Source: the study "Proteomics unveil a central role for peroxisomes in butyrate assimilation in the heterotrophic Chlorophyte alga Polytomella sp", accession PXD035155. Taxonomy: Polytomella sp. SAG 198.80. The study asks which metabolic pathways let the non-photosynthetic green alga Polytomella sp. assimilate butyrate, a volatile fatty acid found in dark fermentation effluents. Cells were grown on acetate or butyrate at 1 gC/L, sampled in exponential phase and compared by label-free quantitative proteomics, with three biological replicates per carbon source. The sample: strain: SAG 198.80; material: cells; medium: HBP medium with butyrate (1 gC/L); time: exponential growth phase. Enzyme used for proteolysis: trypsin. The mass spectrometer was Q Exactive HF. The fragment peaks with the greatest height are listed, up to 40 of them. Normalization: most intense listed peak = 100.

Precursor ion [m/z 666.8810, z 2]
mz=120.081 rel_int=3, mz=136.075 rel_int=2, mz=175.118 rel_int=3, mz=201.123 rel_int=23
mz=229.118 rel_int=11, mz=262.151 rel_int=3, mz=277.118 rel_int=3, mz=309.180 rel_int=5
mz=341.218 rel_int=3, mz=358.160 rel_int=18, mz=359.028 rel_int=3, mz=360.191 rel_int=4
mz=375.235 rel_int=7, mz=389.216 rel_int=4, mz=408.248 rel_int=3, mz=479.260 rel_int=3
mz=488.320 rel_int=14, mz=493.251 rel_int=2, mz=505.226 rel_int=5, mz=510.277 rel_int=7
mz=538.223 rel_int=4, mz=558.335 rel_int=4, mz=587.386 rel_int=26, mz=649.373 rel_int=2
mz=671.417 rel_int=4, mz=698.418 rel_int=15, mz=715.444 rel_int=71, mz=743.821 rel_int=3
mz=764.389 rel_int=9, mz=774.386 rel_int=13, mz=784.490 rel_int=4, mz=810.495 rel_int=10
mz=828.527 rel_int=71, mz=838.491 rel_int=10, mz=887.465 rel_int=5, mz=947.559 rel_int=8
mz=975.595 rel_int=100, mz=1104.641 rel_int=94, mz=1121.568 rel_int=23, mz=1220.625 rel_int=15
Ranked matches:
1. DIEFLQVLLSR (secure, 99%)
Modified residues: none | Chemical formula: C61H101N15O18 | Precursor mass error: +1.9 ppm | Bond coverage: 9 of 10 | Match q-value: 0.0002 | Observed mass: 1331.747 Da | Residues the ladder does not order: D1-I2
Peak annotations: 120.081 (Imm-F), 175.118 (y1), 201.123 (a2), 229.118 (b2), 262.151 (y2), 277.118 (int. EF), 341.218 (int. LQV), 358.160 (b3), 375.235 (y3), 389.216 (int. FLQ), 488.320 (y4), 505.226 (b4), 587.386 (y5), 698.418 (y6-NH3), 715.444 (y6), 828.527 (y7), 975.595 (y8), 1104.641 (y9)